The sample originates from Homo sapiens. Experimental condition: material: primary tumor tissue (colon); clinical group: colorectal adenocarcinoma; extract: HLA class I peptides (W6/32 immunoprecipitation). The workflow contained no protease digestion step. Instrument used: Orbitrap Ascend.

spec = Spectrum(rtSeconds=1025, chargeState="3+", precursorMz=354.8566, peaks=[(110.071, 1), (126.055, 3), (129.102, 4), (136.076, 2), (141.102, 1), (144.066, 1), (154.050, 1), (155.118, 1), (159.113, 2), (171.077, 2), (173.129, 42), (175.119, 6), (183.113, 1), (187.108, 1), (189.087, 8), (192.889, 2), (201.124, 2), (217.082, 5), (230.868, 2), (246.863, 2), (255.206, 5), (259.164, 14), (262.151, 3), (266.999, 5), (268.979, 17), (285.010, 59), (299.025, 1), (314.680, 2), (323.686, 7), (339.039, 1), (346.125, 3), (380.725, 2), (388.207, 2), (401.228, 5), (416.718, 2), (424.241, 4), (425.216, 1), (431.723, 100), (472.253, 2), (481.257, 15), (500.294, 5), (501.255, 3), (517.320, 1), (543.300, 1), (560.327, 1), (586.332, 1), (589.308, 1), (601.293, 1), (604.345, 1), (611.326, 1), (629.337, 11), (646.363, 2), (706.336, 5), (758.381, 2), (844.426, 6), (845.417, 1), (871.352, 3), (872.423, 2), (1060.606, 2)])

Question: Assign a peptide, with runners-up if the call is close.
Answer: TVSEEVRSR [confident]

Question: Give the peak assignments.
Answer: 159.113: int. VS-CO, 173.129: a2, 175.119: y1, 183.113: b2-H2O, 187.108: int. VS, 189.087: int. SE-CO, 201.124: b2, 217.082: int. SE, 259.164: y4++, 262.151: y2, 314.680: y5-H2O++, 323.686: y5++, 346.125: int. SEE, 388.207: y6++, 401.228: y3-NH3, 431.723: y7++, 472.253: y8-H2O++, 481.257: y8++, 500.294: y4-NH3, 517.320: y4, 629.337: y5-NH3, 646.363: y5, 758.381: y6-NH3, 844.426: y7-H2O, 845.417: y7-NH3

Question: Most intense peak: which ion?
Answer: m/z 431.723 = y7++; the last 7 residues (SEEVRSR), charge 2+.

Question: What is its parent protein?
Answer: Neurofibromin (NF1, P21359), residues 2444 to 2452.